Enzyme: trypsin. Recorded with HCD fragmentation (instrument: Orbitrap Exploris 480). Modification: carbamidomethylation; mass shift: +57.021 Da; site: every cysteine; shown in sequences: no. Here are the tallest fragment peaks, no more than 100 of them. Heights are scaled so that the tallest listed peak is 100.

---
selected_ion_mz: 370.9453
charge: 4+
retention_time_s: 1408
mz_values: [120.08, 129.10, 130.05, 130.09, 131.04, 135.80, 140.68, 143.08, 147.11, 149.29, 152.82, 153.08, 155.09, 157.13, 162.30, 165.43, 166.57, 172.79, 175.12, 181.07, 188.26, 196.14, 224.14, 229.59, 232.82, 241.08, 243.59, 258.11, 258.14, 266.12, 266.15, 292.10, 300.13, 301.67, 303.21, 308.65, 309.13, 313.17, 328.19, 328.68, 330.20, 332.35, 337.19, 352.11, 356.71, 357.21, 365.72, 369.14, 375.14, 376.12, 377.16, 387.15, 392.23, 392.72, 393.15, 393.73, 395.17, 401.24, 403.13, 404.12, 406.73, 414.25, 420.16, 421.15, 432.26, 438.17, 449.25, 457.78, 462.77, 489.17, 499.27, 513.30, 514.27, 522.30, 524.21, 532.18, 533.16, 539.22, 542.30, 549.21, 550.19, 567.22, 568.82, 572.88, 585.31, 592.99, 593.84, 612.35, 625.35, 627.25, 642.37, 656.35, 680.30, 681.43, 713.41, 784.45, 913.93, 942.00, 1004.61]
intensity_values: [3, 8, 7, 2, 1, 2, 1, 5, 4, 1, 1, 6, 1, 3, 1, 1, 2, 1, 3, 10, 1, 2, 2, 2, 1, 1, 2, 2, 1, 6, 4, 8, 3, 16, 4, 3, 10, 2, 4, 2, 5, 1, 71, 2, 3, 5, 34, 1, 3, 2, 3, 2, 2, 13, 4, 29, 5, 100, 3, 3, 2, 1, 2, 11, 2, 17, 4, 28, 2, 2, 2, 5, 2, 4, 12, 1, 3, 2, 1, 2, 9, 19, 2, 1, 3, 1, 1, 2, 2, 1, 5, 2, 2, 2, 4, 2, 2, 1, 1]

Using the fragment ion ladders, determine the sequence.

Converting the precursor at m/z 370.9453 (4+) to neutral mass gives 1479.752 Da.

y series, read from the C-terminus, starting from water plus a proton (19.018):
y1 147.11: +128.09 = K
y2 303.21: +156.10 = R
y3 432.26: +129.05 = E
Beyond the last y ion, up to the whole peptide (MH+): 1048.50 = an unassigned stretch

Start at 1.007 (a proton) and follow the b series from the N-terminus:
b1 181.07: +180.06 = H with the terminal +43.01
b2 309.13: +128.06 = Q
b3 438.17: +129.04 = E
b4 567.22: +129.05 = E
b5 680.30: +113.08 = L/I

Between the cleavages of b 680.30 and y 432.26, by the precursor mass: 369.21 = an unassigned stretch

These singly charged ions give only part of the sequence: [Carbamyl]-HQEEL<369.21>ERK. Any L could be I.

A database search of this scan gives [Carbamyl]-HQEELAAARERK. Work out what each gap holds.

AAAR weighs 369.212, for the gap of 369.21.
Total: 1479.754 Da calculated, 1479.752 Da from the precursor.

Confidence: 90%
Fragment ions: y1-H2O at 129.10 | y1-NH3 at 130.09 | internal AA at 143.08 | y1 at 147.11 | a1 at 153.08 | b1 at 181.07 | internal QE at 258.11 | b2-NH3 at 292.10 | y2 at 303.21 | b2 at 309.13 | y5^2 at 330.20 | y6-H2O^2 at 356.71 | y6-NH3^2 at 357.21 | y6^2 at 365.72 | internal QEE-H2O at 369.14 | internal QEE at 387.15 | y7-H2O^2 at 392.23 | y7-NH3^2 at 392.72 | y7^2 at 401.24 | y3-H2O at 414.25 | b3-H2O at 420.16 | b3-NH3 at 421.15 | y3 at 432.26 | b3 at 438.17 | y8^2 at 457.78 | y9-H2O^2 at 513.30 | y9^2 at 522.30 | a4 at 539.22 | b4-H2O at 549.21 | b4-NH3 at 550.19 | b4 at 567.22 | y5-NH3 at 642.37 | b5 at 680.30 | y6-NH3 at 713.41 | y7-NH3 at 784.45